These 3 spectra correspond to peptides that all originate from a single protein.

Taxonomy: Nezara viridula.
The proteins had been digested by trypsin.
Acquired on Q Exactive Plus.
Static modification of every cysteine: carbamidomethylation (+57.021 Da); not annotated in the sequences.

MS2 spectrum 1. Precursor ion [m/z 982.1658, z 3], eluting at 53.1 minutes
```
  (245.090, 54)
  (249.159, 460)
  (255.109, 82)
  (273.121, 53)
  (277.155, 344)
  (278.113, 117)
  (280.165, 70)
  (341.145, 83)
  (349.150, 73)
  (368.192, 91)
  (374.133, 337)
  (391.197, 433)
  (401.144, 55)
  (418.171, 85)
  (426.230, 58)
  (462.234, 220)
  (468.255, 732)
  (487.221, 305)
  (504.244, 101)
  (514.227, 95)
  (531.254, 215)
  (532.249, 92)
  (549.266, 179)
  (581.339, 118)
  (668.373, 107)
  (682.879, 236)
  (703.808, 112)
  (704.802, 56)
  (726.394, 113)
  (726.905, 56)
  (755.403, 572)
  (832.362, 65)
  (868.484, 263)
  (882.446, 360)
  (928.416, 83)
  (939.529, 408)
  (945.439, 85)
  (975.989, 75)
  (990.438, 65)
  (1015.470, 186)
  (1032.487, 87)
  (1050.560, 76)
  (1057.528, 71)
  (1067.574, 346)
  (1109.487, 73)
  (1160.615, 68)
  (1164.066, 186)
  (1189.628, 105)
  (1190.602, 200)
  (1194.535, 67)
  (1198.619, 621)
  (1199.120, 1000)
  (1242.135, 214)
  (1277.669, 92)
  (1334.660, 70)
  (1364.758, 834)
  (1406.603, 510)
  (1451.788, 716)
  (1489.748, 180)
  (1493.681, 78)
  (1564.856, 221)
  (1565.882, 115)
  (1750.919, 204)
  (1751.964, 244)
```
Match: IYNASPENTGFWLSPSIQAISSLPSHK (confident)
Fragment matches:
y4 468.255
y5 581.339
y6 668.373
y7 755.403
y8 868.484
y9 939.529
y10 1067.574
y13 1364.758
y13++ 682.879
y14 1451.788
y14++ 726.394
y15 1564.856
y16 1750.919
y22++ 1198.619
y23++ 1242.135
y24++ 1277.669
y25++ 1334.660
b2 277.155
b3 391.197
b4 462.234
b5 549.266
b9 990.438
b11 1194.535
b13 1493.681
y8-NH3++ 426.230
y10-NH3 1050.560
y22-H2O++ 1189.628
b5-H2O 531.254
b5-NH3 532.249
a2 249.159
int NAS-H2O 255.109
int NAS 273.121
int YN 278.113
int PEN 341.145
int YNA 349.150
y22++ 13C 1199.120

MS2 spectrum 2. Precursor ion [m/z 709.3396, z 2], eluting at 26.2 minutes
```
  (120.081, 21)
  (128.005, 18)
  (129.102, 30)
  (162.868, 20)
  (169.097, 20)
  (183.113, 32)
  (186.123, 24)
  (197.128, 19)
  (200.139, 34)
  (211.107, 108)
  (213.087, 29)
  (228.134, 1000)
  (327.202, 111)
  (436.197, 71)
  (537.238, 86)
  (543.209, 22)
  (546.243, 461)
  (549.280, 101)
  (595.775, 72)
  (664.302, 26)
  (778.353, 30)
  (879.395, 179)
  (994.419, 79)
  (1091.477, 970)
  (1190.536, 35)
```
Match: LNVPDTNDICTR (confident)
Fragment matches:
y3 436.197
y4 549.280
y5 664.302
y6 778.353
y7 879.395
y8 994.419
y9 1091.477
y9++ 546.243
y10 1190.536
y10++ 595.775
b2 228.134
b3 327.202
y9-H2O++ 537.238
b2-NH3 211.107
a2 200.139
int VP 197.128
int PD 213.087

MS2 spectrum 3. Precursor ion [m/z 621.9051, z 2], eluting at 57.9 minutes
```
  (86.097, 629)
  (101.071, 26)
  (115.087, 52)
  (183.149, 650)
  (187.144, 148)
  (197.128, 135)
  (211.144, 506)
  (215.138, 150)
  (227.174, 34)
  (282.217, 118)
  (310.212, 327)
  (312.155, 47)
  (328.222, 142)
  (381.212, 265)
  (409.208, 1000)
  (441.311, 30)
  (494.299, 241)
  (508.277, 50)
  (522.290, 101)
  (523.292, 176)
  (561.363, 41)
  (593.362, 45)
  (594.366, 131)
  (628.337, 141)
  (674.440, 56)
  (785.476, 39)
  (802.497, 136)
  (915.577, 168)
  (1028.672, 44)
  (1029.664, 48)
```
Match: ITILQLSTLLK (confident)
Fragment matches:
y5 561.363
y6 674.440
y7 802.497
y8 915.577
y9 1028.672
b2 215.138
b3 328.222
b4 441.311
y7-NH3 785.476
b2-H2O 197.128
b3-H2O 310.212
a2 187.144
immonium L/I 86.097
immonium Q 101.071

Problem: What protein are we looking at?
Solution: UBR-type domain-containing protein (NEZAVI_LOCUS11662, A0A9P0MUG6).